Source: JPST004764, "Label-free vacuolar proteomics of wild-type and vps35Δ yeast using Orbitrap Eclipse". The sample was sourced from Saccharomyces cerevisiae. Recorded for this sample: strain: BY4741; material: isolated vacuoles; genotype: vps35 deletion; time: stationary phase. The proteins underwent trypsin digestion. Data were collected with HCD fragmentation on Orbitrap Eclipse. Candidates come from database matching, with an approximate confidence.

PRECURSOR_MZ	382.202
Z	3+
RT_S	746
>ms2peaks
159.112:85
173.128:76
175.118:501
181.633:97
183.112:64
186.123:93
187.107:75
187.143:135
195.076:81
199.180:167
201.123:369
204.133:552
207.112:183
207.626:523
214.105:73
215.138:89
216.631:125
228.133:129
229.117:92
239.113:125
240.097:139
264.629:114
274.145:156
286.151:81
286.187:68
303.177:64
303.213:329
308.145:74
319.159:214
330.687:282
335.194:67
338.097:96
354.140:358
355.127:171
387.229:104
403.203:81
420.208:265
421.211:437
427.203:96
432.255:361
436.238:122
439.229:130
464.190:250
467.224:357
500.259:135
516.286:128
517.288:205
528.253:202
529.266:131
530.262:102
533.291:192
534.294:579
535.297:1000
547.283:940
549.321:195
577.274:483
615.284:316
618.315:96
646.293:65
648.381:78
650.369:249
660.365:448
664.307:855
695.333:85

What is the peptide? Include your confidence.
QQDLLDEKR
Estimated confidence: 0.99
Other candidates: -

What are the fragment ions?
y1 at 175.12, y2 at 303.21, y3 at 432.26, y3^2 at 216.63, y4 at 547.28, y4^2 at 274.15, y5 at 660.37, y5^2 at 330.69, y6^2 at 387.23, y2-17 at 286.19, y3-18^2 at 207.63, y4-18 at 529.27, y8-17^2 at 500.26, b2-18 at 239.11, b2-17 at 240.10, b3-18 at 354.14, b3-17 at 355.13, b4-18 at 467.22, b6-18 at 695.33